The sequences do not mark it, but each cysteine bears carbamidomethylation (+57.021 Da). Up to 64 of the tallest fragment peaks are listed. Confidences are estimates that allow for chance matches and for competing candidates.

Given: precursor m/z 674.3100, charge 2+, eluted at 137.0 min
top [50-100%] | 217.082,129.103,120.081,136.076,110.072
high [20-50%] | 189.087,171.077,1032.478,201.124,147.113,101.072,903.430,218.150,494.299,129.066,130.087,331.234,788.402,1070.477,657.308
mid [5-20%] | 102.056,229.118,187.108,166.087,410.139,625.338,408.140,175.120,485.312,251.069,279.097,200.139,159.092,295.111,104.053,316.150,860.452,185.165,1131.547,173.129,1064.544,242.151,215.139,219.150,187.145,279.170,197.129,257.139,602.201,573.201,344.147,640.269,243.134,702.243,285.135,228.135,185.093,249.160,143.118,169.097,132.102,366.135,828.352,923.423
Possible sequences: {"TDVEDYMYLAK": "high, 99%"}
Modified residues: none; Chemical formula: C60H90N12O21S; Mass error: -0.7 ppm; Neutral mass: 1346.605 Da; Order not fixed by the main ion series: T1-D2
Peak identities: 147.113 = y1 +K; 218.150 = y2 +A; 331.234 = y3 +L; 494.299 = y4 +Y; 625.338 = y5 +M; 788.402 = y6 +Y; 903.430 = y7 +D; 1032.478 = y8 +E; 1131.547 = y9 +V; 217.082 = b2 +TD; 316.150 = b3 +V; 129.103 = y1-H2O; 130.087 = y1-NH3; 200.139 = y2-H2O; 201.124 = y2-NH3; 189.087 = a2; 344.147 = int DVE; 408.140 = int EDY; 410.139 = int DYM; 573.201 = int DYMY; 102.056 = immonium E; 104.053 = immonium M; 136.076 = immonium Y

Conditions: The sample was sourced from Homo sapiens. Sample details: material: colon mucosa biopsy (sigmoid); clinical group: ulcerative colitis (non-inflamed tissue); method: nanoLC C18, Q Exactive Plus, positive DDA, label-free. Precursors were fragmented using HCD.